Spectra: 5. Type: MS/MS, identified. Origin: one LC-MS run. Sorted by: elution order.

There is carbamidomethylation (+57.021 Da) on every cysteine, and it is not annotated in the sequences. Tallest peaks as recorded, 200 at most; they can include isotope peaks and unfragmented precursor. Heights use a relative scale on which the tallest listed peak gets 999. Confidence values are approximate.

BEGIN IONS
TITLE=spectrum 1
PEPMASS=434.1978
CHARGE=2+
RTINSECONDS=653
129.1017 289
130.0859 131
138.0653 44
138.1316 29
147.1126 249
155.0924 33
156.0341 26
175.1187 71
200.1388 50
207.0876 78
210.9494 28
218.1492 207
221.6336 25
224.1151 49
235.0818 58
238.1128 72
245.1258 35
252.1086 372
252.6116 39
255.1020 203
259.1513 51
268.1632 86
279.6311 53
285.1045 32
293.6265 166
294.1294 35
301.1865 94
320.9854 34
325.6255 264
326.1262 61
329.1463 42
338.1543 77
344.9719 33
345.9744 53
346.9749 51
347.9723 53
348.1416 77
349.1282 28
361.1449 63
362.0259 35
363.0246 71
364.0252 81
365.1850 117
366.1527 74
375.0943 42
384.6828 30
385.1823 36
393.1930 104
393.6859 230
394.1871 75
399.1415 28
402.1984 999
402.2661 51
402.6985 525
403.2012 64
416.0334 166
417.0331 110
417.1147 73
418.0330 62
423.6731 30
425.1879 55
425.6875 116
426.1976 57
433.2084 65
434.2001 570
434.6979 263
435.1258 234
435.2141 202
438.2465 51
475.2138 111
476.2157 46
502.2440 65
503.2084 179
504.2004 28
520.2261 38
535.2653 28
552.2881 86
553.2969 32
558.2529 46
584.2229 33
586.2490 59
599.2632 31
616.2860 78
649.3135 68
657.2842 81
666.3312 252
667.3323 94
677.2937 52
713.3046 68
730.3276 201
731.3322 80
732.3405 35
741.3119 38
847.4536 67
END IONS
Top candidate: HNNHM(+15.99)AK (99%)
Intensity explained: 65%; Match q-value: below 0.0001; Observed mass: 866.381 Da
Fragment ions:
y1-H2O	129.1017
y1-NH3	130.0859
y1	147.1126
y2-H2O	200.1388
y2	218.1492
a2	224.1151
b2-NH3	235.0818
b2	252.1086
y3-CH4SO	301.1865
b5 2+	325.6255
b5 2+ M+1	326.1262
a3	338.1543
b3-H2O	348.1416
b3-NH3	349.1282
b6 2+	361.1449
y3	365.1850
b3	366.1527
NHM(+15.99) internal	399.1415
p-CH4SO 2+	402.1984
p-CH4SO 2+ M+1	402.6985
p-CH4SO 2+ M+2	403.2012
p-H2O 2+	425.1879
p-NH3 2+	425.6875
p 2+	434.2001
p 2+ M+1	434.6979
y4-CH4SO	438.2465
a4	475.2138
a4 M+1	476.2157
y4	502.2440
b4	503.2084
y5-CH4SO	552.2881
y5-CH4SO M+1	553.2969
b5-CH4SO	586.2490
y5-NH3	599.2632
y5	616.2860
b6-CH4SO	657.2842
y6-CH4SO	666.3312
y6-CH4SO M+1	667.3323
y6-NH3	713.3046
y6	730.3276
y6 M+1	731.3322
y6 M+2	732.3405

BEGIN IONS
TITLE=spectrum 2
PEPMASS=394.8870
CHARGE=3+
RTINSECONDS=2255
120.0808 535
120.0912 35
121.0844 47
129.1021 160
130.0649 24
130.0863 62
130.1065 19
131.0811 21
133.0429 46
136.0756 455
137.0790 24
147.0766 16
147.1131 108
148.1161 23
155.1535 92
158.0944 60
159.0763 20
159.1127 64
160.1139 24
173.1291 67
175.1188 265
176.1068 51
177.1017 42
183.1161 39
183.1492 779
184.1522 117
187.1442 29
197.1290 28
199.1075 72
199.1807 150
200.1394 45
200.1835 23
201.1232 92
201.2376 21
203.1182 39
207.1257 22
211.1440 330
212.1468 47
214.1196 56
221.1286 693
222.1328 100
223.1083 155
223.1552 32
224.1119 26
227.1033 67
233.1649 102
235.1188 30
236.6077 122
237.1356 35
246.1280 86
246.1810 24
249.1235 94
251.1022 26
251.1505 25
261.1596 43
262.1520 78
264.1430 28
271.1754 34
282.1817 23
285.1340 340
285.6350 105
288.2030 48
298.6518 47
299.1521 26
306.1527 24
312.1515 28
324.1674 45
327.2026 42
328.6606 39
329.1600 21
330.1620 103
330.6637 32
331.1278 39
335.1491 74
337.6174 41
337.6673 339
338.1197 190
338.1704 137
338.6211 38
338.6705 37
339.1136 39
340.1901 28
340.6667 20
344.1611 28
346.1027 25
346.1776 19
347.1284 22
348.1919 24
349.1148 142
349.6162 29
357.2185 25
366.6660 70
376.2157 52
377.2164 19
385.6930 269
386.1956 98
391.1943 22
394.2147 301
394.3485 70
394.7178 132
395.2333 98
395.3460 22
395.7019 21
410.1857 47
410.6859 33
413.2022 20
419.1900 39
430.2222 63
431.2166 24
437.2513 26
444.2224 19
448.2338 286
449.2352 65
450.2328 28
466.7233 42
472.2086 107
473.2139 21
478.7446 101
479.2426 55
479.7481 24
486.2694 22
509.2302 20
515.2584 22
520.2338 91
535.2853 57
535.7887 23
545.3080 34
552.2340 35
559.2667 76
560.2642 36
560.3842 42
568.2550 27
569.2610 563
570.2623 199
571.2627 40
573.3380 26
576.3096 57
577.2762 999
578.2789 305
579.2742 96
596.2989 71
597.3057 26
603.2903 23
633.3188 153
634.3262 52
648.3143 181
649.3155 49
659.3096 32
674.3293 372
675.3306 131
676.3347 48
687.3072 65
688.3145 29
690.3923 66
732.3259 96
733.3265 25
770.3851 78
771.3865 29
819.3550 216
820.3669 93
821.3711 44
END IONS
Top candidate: LISVHIEESR (90%)
Intensity explained: 11%; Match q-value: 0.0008; Observed mass: 1181.639 Da
Fragment ions:
y1-NH3	158.0944
y1	175.1188
a2	199.1807
a2 M+1	200.1835
y2	262.1520
y6 2+	385.6930
y6 2+ M+1	386.1956
y3	391.1943
y8 2+	478.7446
y8 2+ M+1	479.2426
y8 2+ M+2	479.7481
y4	520.2338
y9 2+	535.2853
y9 2+ M+1	535.7887
y5	633.3188
y5 M+1	634.3262
y6	770.3851
y6 M+1	771.3865
Probable second peptide in the scan: TFLSYPHCR, charge 3, m/z 394.19; its peaks: b2 249.1235, y2 335.1491, y3 472.2086, y4 569.2610, y5 732.3259, y6 819.3550

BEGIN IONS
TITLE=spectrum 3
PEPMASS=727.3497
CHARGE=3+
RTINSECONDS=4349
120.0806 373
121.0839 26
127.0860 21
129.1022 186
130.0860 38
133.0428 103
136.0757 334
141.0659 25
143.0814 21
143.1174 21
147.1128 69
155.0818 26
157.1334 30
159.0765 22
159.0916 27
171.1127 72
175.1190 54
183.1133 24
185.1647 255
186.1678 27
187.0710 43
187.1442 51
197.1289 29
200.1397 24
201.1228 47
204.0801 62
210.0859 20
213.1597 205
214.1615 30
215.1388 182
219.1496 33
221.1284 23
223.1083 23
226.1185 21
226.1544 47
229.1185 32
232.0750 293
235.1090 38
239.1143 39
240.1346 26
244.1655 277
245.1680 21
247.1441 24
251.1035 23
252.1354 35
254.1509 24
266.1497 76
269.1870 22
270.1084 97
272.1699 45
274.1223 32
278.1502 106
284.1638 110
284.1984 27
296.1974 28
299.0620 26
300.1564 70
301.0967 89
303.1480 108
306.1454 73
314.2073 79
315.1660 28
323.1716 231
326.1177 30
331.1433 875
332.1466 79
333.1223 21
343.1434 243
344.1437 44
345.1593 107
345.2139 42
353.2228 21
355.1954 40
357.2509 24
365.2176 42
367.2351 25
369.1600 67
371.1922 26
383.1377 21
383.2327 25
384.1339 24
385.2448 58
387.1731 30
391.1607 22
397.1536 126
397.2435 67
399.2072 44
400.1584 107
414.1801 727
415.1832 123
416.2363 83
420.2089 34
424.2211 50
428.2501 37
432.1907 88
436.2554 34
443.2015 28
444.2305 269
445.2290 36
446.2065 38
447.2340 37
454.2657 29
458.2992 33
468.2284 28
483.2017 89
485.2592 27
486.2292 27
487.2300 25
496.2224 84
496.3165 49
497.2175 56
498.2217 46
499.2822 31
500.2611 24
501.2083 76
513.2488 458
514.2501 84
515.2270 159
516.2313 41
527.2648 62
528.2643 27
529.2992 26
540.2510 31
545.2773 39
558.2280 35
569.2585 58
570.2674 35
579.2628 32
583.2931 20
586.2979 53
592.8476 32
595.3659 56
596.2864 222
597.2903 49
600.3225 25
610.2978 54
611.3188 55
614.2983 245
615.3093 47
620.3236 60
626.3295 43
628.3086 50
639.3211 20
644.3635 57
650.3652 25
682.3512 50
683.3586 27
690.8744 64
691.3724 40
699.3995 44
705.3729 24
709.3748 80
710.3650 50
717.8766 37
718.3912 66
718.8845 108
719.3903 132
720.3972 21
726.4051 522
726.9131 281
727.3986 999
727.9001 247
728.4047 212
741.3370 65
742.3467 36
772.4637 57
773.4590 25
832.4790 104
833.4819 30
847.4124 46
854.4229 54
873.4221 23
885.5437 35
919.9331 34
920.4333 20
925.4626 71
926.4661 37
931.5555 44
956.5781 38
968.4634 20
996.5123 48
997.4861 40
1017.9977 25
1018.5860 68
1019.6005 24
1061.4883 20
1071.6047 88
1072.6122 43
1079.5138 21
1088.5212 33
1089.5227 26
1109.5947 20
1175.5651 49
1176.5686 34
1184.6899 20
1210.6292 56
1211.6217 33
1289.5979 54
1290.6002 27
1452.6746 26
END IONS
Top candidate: IVIGETDYNSYAIMYYHK (90%)
Intensity explained: 11%; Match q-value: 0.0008; Observed mass: 2179.027 Da
Fragment ions:
y1-H2O	129.1022
y1-NH3	130.0860
immonium Y	136.0757
y1	147.1128
a2	185.1647
a2 M+1	186.1678
b2	213.1597
b2 M+1	214.1615
y3	447.2340
y4	610.2978
b7-H2O	710.3650
y5	741.3370
y5 M+1	742.3467
y6	854.4229
y7	925.4626
y7 M+1	926.4661
y8	1088.5212
y8 M+1	1089.5227
y9	1175.5651
y9 M+1	1176.5686
y10	1289.5979
y10 M+1	1290.6002

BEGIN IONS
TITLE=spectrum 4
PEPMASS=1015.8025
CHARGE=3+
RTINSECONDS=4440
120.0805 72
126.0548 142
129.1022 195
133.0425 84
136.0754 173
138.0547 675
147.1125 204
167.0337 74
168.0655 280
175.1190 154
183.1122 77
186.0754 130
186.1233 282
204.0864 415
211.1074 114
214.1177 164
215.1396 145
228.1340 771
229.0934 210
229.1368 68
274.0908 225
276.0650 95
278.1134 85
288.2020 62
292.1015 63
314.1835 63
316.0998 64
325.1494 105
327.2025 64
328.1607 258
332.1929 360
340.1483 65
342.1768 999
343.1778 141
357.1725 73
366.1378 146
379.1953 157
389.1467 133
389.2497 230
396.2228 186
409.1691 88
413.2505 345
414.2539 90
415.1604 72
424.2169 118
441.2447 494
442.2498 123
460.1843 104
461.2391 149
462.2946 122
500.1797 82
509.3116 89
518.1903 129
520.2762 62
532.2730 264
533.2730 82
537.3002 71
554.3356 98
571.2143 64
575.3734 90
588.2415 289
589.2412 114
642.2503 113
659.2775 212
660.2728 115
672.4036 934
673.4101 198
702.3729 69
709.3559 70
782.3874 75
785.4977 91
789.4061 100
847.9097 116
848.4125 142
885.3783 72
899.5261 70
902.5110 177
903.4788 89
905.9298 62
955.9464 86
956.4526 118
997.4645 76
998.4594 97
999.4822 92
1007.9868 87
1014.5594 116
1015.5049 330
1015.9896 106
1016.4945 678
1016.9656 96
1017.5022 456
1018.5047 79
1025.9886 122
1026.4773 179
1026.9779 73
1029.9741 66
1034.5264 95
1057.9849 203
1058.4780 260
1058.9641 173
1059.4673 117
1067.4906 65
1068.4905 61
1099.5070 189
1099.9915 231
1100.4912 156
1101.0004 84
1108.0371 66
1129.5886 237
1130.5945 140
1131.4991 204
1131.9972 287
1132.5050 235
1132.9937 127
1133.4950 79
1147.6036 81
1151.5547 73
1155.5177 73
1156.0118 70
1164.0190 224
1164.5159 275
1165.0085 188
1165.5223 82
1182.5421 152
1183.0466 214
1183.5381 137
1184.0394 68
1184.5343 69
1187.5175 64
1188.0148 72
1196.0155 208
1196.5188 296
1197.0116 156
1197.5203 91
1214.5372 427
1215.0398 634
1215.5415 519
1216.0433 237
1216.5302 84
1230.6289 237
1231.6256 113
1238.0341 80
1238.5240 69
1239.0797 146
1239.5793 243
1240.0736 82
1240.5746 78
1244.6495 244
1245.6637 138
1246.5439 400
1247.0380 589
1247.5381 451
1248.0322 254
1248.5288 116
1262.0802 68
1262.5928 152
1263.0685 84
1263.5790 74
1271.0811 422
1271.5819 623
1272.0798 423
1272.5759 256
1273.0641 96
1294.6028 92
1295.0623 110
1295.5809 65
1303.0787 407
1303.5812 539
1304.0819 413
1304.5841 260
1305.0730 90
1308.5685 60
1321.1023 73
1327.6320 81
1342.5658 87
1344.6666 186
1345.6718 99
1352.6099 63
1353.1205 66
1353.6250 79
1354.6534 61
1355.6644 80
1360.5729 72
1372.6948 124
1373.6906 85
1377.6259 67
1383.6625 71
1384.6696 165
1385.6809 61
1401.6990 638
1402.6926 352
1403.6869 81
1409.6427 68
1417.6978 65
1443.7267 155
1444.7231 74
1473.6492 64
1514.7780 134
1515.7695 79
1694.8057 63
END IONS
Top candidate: LNNVLTEM(+15.99)GM(+15.99)TDMFGDRADLSGIAEGQK (98%)
Intensity explained: 47%; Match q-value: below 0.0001; Observed mass: 3044.386 Da
Fragment ions:
immonium F	120.0805
y1-H2O	129.1022
y1	147.1125
b2-NH3	211.1074
b2	228.1340
b2 M+1	229.1368
a3	314.1835
b3-NH3	325.1494
NVL internal	327.2025
NNV internal	328.1607
y3	332.1929
b3	342.1768
b3 M+1	343.1778
a4	413.2505
a4 M+1	414.2539
b4-NH3	424.2169
b4	441.2447
b4 M+1	442.2498
y4	461.2391
y5	532.2730
y5 M+1	533.2730
b5-NH3	537.3002
b5	554.3356
y7	702.3729
y15 2+	782.3874
y8	789.4061
y16 2+	847.9097
y16 2+ M+1	848.4125
y18 2+	955.9464
y18 2+ M+1	956.4526
y20 2+	1057.9849
y20 2+ M+1	1058.4780
y21 2+	1131.4991
y21 2+ M+1	1131.9972
y21 2+ M+2	1132.5050
y22-CH4SO 2+	1164.0190
y22-CH4SO 2+ M+1	1164.5159
y22-CH4SO 2+ M+2	1165.0085
y22-NH3 2+	1187.5175
y22-NH3 2+ M+1	1188.0148
y22 2+	1196.0155
y22 2+ M+1	1196.5188
y22 2+ M+2	1197.0116
y22 2+ M+3	1197.5203
y23-CH4SO 2+	1214.5372
y23-CH4SO 2+ M+1	1215.0398
y23-CH4SO 2+ M+2	1215.5415
y23-CH4SO 2+ M+3	1216.0433
y23-NH3 2+	1238.0341
y12	1244.6495
y12 M+1	1245.6637
y23 2+	1246.5439
y23 2+ M+1	1247.0380
y23 2+ M+2	1247.5381
y23 2+ M+3	1248.0322
y24-CH4SO 2+	1271.0811
y24-CH4SO 2+ M+1	1271.5819
y24-CH4SO 2+ M+2	1272.0798
y24-CH4SO 2+ M+3	1272.5759
y24 2+	1303.0787
y24 2+ M+1	1303.5812
y24 2+ M+2	1304.0819
y24 2+ M+3	1304.5841
y25 2+	1352.6099
y25 2+ M+1	1353.1205
y25 2+ M+2	1353.6250
y26 2+	1409.6427
y16	1694.8057
Probable second peptide in the scan: EIDCLGNTDDNLPSVTLR, charge 2, m/z 1016.48; its peaks: y1 175.1190, y2 288.2020, y3 389.2497, b4 518.1903, y6 672.4036, y8 899.5261, y9 1014.5594, y10 1129.5886, y11 1230.6289, y12 1344.6666, b12 1360.5729, y13 1401.6990, y14 1514.7780

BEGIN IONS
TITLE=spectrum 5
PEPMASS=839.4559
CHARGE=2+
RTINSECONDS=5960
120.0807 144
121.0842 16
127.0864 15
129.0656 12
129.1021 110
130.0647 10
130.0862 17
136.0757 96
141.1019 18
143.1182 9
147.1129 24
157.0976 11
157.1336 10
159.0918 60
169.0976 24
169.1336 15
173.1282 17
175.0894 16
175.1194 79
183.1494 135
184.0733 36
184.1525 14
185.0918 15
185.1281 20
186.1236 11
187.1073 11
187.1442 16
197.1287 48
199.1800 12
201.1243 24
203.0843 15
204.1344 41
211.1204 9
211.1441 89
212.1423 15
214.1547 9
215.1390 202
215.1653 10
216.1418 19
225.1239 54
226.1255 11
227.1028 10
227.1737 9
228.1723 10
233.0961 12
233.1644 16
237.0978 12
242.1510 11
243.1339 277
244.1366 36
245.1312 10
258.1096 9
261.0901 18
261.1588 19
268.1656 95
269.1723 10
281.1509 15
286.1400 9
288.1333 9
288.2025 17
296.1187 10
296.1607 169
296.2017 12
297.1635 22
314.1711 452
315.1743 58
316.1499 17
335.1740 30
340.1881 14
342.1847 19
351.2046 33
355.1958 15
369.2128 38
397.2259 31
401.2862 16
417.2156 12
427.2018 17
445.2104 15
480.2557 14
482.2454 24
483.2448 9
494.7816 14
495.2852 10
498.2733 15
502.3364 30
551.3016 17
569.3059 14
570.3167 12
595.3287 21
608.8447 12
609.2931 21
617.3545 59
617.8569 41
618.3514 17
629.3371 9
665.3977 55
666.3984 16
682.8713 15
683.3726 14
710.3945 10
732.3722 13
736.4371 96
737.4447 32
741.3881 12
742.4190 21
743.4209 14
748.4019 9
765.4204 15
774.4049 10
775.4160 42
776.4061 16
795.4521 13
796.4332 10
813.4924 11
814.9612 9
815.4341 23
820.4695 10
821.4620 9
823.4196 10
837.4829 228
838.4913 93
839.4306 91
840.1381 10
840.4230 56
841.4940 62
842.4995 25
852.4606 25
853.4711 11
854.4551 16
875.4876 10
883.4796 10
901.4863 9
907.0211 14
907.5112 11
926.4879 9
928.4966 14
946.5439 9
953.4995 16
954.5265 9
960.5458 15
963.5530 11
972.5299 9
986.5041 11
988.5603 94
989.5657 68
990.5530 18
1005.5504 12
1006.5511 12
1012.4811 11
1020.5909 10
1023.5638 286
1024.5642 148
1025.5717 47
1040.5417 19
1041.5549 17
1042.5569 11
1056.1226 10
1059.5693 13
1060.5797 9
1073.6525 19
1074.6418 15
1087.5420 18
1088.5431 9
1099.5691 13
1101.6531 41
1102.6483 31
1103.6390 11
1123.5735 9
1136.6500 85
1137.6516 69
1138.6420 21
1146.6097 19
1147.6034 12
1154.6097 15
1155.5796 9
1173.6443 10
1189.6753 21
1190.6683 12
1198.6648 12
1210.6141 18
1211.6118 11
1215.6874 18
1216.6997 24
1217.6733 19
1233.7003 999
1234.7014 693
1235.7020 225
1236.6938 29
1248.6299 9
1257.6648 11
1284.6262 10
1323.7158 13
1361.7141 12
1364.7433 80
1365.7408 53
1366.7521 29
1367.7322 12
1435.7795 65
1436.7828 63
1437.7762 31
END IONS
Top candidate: ELAMPLWTAYTLLR (99%)
Intensity explained: 68%; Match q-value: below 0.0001; Observed mass: 1676.897 Da
Fragment ions:
immonium Y	136.0757
LA-CO internal	157.1336
immonium W	159.0918
AM-CO internal	175.0894
y1	175.1194
PL-CO internal	183.1494
PL-CO internal M+1	184.1525
LA internal	185.1281
LL-CO internal	199.1800
AM internal	203.0843
PL internal	211.1441
a2	215.1390
a2 M+1	216.1418
b2-H2O	225.1239
b2-H2O M+1	226.1255
LL internal	227.1737
b2	243.1339
b2 M+1	244.1366
WT internal	288.1333
y2	288.2025
b3-H2O	296.1607
b3-H2O M+1	297.1635
b3	314.1711
b3 M+1	315.1743
MPL internal	342.1847
PLW internal	397.2259
y3	401.2862
a4	417.2156
b4-H2O	427.2018
b4	445.2104
PLWT internal	498.2733
y4	502.3364
PLWTA internal	569.3059
y10-NH3 2+	608.8447
y10 2+	617.3545
y10 2+ M+1	617.8569
y5	665.3977
y5 M+1	666.3984
y11 2+	682.8713
y11 2+ M+1	683.3726
PLWTAY internal	732.3722
y6	736.4371
y6 M+1	737.4447
b7-H2O	823.4196
y7	837.4829
y7 M+1	838.4913
y8-H2O	1005.5504
y8-H2O M+1	1006.5511
y8	1023.5638
y8 M+1	1024.5642
y8 M+2	1025.5717
y9	1136.6500
y9 M+1	1137.6516
y10-H2O	1215.6874
y10-H2O M+1	1216.6997
y10	1233.7003
y10 M+1	1234.7014
y10 M+2	1235.7020
y11	1364.7433
y11 M+1	1365.7408
y11 M+2	1366.7521
y12	1435.7795
y12 M+1	1436.7828
y12 M+2	1437.7762

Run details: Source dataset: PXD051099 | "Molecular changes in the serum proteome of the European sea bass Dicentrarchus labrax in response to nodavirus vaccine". Sample organism: Dicentrarchus labrax. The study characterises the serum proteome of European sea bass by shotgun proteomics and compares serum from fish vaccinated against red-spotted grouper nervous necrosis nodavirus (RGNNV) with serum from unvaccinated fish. Protease: trypsin. The mass spectrometer was Orbitrap Exploris 480.